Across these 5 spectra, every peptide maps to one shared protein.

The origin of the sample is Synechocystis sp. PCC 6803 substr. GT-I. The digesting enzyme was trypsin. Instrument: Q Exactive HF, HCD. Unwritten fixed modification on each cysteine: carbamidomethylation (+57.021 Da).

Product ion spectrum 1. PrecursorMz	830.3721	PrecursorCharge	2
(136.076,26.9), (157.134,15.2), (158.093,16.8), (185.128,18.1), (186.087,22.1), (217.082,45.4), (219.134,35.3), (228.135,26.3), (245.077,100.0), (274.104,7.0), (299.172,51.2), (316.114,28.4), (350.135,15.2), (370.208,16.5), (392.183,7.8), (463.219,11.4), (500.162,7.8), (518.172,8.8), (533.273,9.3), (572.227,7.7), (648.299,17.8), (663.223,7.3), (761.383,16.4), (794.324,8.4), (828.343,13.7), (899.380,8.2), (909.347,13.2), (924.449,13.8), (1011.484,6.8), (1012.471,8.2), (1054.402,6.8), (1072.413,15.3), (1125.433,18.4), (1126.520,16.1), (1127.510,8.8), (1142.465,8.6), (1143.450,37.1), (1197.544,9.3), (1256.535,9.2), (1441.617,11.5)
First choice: DEAN(deam)SYLDYAINALS
Confidence: very strong, 98%
Other candidates: none
Identified fragments: y2 (219.134), b2 (245.077), b3 (316.114), b5 (518.172), b7 (794.324), b8 (909.347), b9 (1072.413), b10 (1143.450), b11 (1256.535), b13 (1441.617), b5-18 (500.162), b6-18 (663.223), b9-18 (1054.402), b10-18 (1125.433), a2 (217.082), int AI-28 (157.134), int NA-28 (158.093), int AI (185.128), int NA (186.087), int IN (228.135), int AN(deam)S (274.104), int AIN (299.172), int DYA (350.135), int AINA (370.208), int YLD (392.183), int LDYA (463.219), immonium Y (136.076)

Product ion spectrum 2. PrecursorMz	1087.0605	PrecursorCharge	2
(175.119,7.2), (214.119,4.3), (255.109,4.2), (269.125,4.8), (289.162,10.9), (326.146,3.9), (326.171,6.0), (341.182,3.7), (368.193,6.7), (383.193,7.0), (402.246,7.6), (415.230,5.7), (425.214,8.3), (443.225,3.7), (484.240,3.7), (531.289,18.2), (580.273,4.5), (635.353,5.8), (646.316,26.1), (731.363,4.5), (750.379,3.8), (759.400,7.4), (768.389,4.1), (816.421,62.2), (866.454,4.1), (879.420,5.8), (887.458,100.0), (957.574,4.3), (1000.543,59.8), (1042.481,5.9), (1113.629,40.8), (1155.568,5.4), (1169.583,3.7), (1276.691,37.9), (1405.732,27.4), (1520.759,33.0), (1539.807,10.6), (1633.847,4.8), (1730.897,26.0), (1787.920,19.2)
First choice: VAGGTGPLDEYLIAGIDEINR
Confidence: very strong, 99%
Other candidates: none
Identified fragments: y1 (175.119), y2 (289.162), y3 (402.246), y4 (531.289), y5 (646.316), y6 (759.400), y7 (816.421), y8 (887.458), y9 (1000.543), y10 (1113.629), y11 (1276.691), y12 (1405.732), y13 (1520.759), y14 (1633.847), y15 (1730.897), y16 (1787.920), b6 (443.225), b9 (768.389), b5-18 (368.193), b6-18 (425.214), b8-18 (635.353), b9-18 (750.379), b10-18 (879.420), b11-18 (1042.481), b12-18 (1155.568), a6 (415.230), int PLD (326.171), int GPLD (383.193), int PLDEYL (731.363)

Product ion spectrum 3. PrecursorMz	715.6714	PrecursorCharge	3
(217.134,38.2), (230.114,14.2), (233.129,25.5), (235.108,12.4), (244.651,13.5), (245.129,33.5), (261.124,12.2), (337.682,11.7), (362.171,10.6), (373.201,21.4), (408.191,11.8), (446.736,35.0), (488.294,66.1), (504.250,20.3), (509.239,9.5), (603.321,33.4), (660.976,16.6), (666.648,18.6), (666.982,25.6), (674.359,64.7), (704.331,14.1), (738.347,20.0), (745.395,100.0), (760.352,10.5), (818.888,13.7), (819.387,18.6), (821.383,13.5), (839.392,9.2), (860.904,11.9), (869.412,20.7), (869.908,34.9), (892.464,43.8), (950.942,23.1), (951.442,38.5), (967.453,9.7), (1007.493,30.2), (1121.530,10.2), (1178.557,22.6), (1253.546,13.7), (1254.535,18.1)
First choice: FPYTTQTQGNN(deam)FAADQRGK
Confidence: very strong, 98%
Other candidates: none
Identified fragments: y4 (488.294), y4(2+) (244.651), y5 (603.321), y6 (674.359), y6(2+) (337.682), y7 (745.395), y7(2+) (373.201), y8 (892.464), y8(2+) (446.736), y9 (1007.493), y9(2+) (504.250), y10 (1121.530), y11 (1178.557), y13(2+) (704.331), y15(2+) (818.888), y16(2+) (869.412), y17(2+) (950.942), y18(3+) (666.648), b2 (245.129), b3 (408.191), b4 (509.239), b6 (738.347), b7 (839.392), b8 (967.453), b11 (1253.546), y16-17(2+) (860.904), b7-18 (821.383), a2 (217.134), int TQ (230.114), int PY-28 (233.129), int PY (261.124), int PYT (362.171), y18(3+)+i (666.982), y15(2+)+i (819.387), y16(2+)+i (869.908), y17(2+)+i (951.442)

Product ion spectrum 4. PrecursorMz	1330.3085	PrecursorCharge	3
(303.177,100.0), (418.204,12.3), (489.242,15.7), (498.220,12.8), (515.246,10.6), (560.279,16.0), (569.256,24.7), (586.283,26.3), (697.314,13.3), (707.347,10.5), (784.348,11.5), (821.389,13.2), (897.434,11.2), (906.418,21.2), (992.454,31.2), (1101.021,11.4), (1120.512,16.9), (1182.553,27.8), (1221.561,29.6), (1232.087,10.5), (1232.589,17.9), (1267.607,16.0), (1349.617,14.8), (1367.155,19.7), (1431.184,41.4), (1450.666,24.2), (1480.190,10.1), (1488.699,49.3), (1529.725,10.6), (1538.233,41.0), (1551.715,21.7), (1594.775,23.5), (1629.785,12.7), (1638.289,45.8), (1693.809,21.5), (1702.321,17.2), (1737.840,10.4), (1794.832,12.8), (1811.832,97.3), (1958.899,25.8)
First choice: ALTDNAQSLVN(deam)GAAQAVYNKFPYTTQTQGNNFAADQR
Confidence: very strong, 99%
Other candidates: none
Identified fragments: y2 (303.177), y3 (418.204), y4 (489.242), y5 (560.279), y6 (707.347), y7 (821.389), y9 (992.454), y10 (1120.512), y11 (1221.561), y12 (1349.617), y13 (1450.666), y14 (1551.715), y16 (1811.832), y16(2+) (906.418), y17 (1958.899), y19(2+) (1101.021), y20(2+) (1182.553), y21(2+) (1232.087), y22(2+) (1267.607), y24(2+) (1367.155), y26(2+) (1431.184), y27(2+) (1488.699), y28(2+) (1538.233), y29(2+) (1594.775), y30(2+) (1638.289), y31(2+) (1702.321), y32(2+) (1737.840), b5 (515.246), b6 (586.283), y27-17(2+) (1480.190), y28-17(2+) (1529.725), y30-17(2+) (1629.785), y31-17(2+) (1693.809), b5-17 (498.220), b6-17 (569.256), b7-17 (697.314), b8-17 (784.348), b9-17 (897.434), y21(2+)+i (1232.589)

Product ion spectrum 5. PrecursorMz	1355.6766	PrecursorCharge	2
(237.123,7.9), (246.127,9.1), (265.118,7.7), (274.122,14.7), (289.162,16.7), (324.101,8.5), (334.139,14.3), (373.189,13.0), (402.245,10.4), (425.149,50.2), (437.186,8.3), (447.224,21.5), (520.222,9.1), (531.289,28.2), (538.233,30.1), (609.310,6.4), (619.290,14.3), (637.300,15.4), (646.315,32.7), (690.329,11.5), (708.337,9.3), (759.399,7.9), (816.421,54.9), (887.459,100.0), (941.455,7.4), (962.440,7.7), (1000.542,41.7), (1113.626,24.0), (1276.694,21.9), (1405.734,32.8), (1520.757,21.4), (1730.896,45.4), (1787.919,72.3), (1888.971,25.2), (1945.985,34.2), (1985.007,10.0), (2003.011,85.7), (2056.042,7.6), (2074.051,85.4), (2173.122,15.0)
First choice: TYCLVAGGTGPLDEYLIAGIDEINR
Confidence: very strong, 99%
Other candidates: none
Identified fragments: y2 (289.162), y3 (402.245), y4 (531.289), y5 (646.315), y6 (759.399), y7 (816.421), y8 (887.459), y9 (1000.542), y10 (1113.626), y11 (1276.694), y12 (1405.734), y13 (1520.757), y15 (1730.896), y16 (1787.919), y17 (1888.971), y18 (1945.985), y19 (2003.011), y20 (2074.051), y21 (2173.122), b2 (265.118), b3 (425.149), b4 (538.233), b5 (637.300), b6 (708.337), y19-18 (1985.007), y20-18 (2056.042), b4-18 (520.222), b5-18 (619.290), b6-18 (690.329), b10-18 (962.440), a2 (237.123), a5 (609.310), int CL-28 (246.127), int CL (274.122), int YC (324.101), int CLV (373.189), int YCL (437.186)

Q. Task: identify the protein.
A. C-phycocyanin alpha subunit (cpcA, Q54715).

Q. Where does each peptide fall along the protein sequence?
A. ALTDNAQSLVNGAAQAVYNKFPYTTQTQGNNFAADQR (43-79), FPYTTQTQGNNFAADQRGK (63-81), TYCLVAGGTGPLDEYLIAGIDEINR (96-120), VAGGTGPLDEYLIAGIDEINR (100-120), DEANSYLDYAINALS (148-162).

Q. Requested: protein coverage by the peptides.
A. Of 162 residues, they cover 79 (49%).